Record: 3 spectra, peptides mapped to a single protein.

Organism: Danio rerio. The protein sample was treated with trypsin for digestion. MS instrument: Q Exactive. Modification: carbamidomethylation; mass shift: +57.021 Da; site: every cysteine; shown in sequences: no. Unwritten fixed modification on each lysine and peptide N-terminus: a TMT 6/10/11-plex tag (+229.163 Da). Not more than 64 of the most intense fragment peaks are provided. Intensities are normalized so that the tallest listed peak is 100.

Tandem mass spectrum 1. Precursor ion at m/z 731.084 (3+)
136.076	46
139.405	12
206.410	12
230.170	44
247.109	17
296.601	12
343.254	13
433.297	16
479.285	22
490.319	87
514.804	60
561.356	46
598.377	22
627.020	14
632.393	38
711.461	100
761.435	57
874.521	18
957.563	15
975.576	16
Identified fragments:
  433.297 y2 +GK
  490.319 y3 +G
  561.356 y4 +A
  632.393 y5 +A
  761.435 y6 +E
  343.254 b1 +L
  598.377 b4 +PGT
  711.461 b5 +I
  874.521 b6 +Y
  975.576 b7 +T
  957.563 b7-H2O
  136.076 Y immonium
  230.170 tag ion
Likeliest peptide: LPGTIYTAAAEIEAAGGK 99%

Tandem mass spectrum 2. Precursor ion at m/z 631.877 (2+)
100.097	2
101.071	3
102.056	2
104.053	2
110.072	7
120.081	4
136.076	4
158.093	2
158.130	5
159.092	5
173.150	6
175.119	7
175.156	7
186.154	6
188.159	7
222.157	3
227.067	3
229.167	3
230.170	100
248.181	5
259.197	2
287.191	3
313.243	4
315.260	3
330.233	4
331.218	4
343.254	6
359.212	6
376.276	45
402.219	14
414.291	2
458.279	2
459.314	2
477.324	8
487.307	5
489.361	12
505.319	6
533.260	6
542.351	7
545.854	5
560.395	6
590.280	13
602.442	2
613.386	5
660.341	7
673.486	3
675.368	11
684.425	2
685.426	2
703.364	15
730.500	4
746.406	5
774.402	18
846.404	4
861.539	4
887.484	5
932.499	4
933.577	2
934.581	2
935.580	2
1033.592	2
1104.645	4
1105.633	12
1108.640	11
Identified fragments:
  376.276 y1 +K
  489.361 y2 +I
  560.395 y3 +A
  673.486 y4 +L
  730.500 y5 +G
  861.539 y6 +M
  287.191 b1 +G
  402.219 b2 +D
  533.260 b3 +M
  590.280 b4 +G
  703.364 b5 +L
  774.402 b6 +A
  887.484 b7 +I
  259.197 a1
  675.368 a5
  746.406 a6
  104.053 M immonium
  230.170 tag ion
Likeliest peptide: GDMGLAIK 99%

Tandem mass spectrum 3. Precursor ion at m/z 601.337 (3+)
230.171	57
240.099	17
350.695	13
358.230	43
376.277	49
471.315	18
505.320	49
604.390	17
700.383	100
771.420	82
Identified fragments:
  376.277 y1 +K
  505.320 y2 +E
  604.390 y3 +V
  358.230 b1 +Q
  471.315 b2 +I
  700.383 b4 +ND
  771.420 b5 +A
  230.171 tag ion
Likeliest peptide: QINDAVEQAVEK 99%

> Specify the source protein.
Hydroxysteroid dehydrogenase-like protein 2 (hsdl2, Q6P5L8).

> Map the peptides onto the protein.
LPGTIYTAAAEIEAAGGK (50-67), QINDAVEQAVEK (80-91), GDMGLAIK (396-403).

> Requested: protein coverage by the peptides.
Of the 415 residues in the protein, the peptides cover 38, or 9%.